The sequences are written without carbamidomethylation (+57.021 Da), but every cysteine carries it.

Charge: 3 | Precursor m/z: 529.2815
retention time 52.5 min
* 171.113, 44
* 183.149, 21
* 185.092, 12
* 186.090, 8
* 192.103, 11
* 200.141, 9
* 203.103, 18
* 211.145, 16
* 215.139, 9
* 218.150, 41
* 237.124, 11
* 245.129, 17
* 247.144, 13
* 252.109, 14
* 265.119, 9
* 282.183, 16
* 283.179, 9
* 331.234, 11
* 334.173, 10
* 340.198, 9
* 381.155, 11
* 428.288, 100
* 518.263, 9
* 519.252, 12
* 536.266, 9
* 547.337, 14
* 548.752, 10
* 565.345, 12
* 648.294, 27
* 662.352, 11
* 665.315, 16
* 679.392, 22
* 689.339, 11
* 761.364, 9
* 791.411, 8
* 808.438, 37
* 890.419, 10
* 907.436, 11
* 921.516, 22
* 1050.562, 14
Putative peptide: (ac)-KYTTELENHPLAK - highly likely, 90%
Theoretical neutral mass: 1584.8148 Da; Mass error: +5.0 ppm; Share of listed intensity explained: 86%; Bond coverage: 10 of 12; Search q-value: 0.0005; Neutral mass: 1584.823 Da; Order not shown by the fragments: A12-K13
Ion assignments: b_1 at 171.11; internal-PL-28 at 183.15; internal-TT-18 at 185.09; y_2-18 at 200.14; internal-TT at 203.10; internal-PL at 211.15; y_2 at 218.15; internal-YT-28 at 237.12; internal-NH at 252.11; internal-YT at 265.12; internal-PLA at 282.18; y_5(2+) at 283.18; y_3 at 331.23; b_2 at 334.17; y_6(2+) at 340.20; internal-ENH at 381.16; y_4 at 428.29; b_4-18 at 518.26; b_4-17 at 519.25; b_4 at 536.27; y_5 at 565.35; b_5-17 at 648.29; y_6-17 at 662.35; b_5 at 665.32; y_6 at 679.39; b_6-17 at 761.36; y_7-17 at 791.41; y_7 at 808.44; b_7-17 at 890.42; b_7 at 907.44; y_8 at 921.52; y_9 at 1050.56

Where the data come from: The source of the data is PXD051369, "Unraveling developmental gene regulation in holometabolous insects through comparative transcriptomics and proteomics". In terms of species, the sample is from Bombyx mori. Conditions of this sample: material: whole animal; time: egg, freshly laid (white); stage: egg. The digestion used trypsin. The spectra come from Orbitrap Exploris 480, and fragmentation was by HCD.